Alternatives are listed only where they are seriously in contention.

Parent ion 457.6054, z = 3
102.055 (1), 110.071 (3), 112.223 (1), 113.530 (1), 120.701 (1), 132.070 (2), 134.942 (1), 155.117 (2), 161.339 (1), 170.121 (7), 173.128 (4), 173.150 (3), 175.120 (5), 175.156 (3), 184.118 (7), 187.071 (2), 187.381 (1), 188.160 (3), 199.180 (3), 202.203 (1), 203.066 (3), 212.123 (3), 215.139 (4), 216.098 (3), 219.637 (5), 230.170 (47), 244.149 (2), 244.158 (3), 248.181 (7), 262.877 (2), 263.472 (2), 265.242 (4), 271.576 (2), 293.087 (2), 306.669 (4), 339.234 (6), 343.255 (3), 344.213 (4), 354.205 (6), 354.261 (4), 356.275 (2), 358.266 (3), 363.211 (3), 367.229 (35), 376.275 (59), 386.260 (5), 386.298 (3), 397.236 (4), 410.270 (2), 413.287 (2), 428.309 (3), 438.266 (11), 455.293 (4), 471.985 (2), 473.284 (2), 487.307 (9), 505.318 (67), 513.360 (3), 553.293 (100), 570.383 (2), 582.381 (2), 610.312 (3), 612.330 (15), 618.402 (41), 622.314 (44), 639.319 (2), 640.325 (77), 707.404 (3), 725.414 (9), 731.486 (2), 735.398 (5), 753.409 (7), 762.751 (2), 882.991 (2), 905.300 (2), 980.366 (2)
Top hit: [+229.1629]-HADSILEK[+229.1629] (near certain)
Modified residues: a TMT 6/10/11-plex tag on the N-terminus and a TMT 6/10/11-plex tag on K8
Chemical formula: C55[13C]8H105N13[15N]2O18
Theoretical neutral mass: 1369.7971 Da
Explained intensity: 80%
Bond coverage: 7 of 7
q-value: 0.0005
Protein's organism: Mus musculus
Observed mass: 1369.794 Da
Identified fragments:
376.275  y(1)
505.318  y(2)
618.402  y(3)
731.486  y(4)
367.229  b(1)
184.118  b(1)^2+
438.266  b(2)
219.637  b(2)^2+
553.293  b(3)
640.325  b(4)
753.409  b(5)
358.266  y(1)-18
487.307  y(2)-18
244.158  y(2)-18^2+
622.314  b(4)-18
735.398  b(5)-18
339.234  a(1)
410.270  a(2)
612.330  a(4)
725.414  a(5)
187.071  internal AD
203.066  internal DS
102.055  immonium E
110.071  immonium H
230.170  tag ion

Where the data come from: Organism(s): Mus musculus. Digest: trypsin. Instrument used: Orbitrap Fusion Lumos.